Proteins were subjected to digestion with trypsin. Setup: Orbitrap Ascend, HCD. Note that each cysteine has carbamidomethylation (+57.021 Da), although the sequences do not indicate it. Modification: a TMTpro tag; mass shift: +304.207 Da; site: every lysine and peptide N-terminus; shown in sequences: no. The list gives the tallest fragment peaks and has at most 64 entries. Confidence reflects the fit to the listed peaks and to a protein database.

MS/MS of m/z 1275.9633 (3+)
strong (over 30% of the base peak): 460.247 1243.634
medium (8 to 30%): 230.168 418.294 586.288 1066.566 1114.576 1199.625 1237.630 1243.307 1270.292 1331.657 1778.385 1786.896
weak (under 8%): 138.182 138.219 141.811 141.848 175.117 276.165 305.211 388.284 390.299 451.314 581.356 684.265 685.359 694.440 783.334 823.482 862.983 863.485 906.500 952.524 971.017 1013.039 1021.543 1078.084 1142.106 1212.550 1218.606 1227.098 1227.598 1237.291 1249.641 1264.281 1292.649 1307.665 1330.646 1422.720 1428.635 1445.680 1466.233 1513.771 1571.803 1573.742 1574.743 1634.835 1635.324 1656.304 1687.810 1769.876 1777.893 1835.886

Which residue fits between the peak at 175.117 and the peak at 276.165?
Measured gap 101.048 versus residue mass 101.048: a match to threonine (T).

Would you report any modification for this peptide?
Yes: phosphorylation on S24.

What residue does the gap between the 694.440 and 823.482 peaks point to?
Subtraction gives 129.042, which matches the residue mass of glutamate (E) (129.043).

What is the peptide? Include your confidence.
1) IYLEENPEKSETIQDTDTQSLVGS(ph)PSTR (very strong, 99%)

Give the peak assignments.
y1 (175.117), y2 (276.165), whole tag (305.211), a1 (390.299), b1 (418.294), y4 (460.247), b2 (581.356), y6-98 (586.288), y6 (684.265), y7-98 (685.359), b3 (694.440), y7 (783.334), b4 (823.482), b9^2+ (862.983), b9^2+ isotope (863.485), b10^2+ (906.500), b5 (952.524), b11^2+ (971.017), b12^2+ (1021.543), b6 (1066.566), b13^2+ (1078.084), y11-98 (1114.576), b14^2+ (1142.106), b15^2+ (1199.625), y11 (1212.550), parent-98^3+ (1243.307), parent-98^3+ isotope (1243.634), parent-17^3+ (1270.292), b8 (1292.649), b17^2+ (1307.665), y13-98 (1330.646), y22-98^2+ (1331.657), y13 (1428.635), y14-98 (1445.680), b21-17^2+ (1513.771), b22^2+ (1571.803), y15-98 (1573.742), y15-98 isotope (1574.743), b24-98^2+ (1634.835), b24-98^2+ isotope (1635.324)

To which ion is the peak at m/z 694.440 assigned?
For m/z 694.440, the assignment is b3: the first 3 residues (IYL), charge 1+.

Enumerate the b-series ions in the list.
b1, b2, b3, b4, b5, b6, b8, b9, b10, b11, b12, b13, b14, b15, b17 and b22.

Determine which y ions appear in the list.
y1, y2, y4, y6, y7, y11 and y13.

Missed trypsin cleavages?
The enzyme failed to cut after K9, giving a count of 1.